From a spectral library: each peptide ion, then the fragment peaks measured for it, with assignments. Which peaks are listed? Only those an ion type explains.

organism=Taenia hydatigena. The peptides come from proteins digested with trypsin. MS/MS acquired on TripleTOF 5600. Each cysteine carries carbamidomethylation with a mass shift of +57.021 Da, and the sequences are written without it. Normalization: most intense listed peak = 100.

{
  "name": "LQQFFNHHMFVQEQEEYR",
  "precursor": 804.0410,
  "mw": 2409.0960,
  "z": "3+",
  "peakList": {"1358.589": [100, "y10"], "2040.887": [68, "y15"], "1076.472": [67, "y16-NH3 2+"], "338.181": [63, "y2"], "242.150": [55, "b2"], "110.074": [53, "immonium H"], "1227.565": [45, "y9"], "899.417": [44, "b14-NH3 2+"], "578.261": [43, "y4-H2O"], "981.434": [43, "y7"], "225.124": [41, "b2-NH3"], "1495.649": [36, "y11"], "467.225": [34, "y3"], "963.399": [34, "y7-H2O"], "1084.991": [34, "y16 2+"], "596.263": [33, "y4"], "724.324": [27, "y5"]}
}
Probability correct: 99%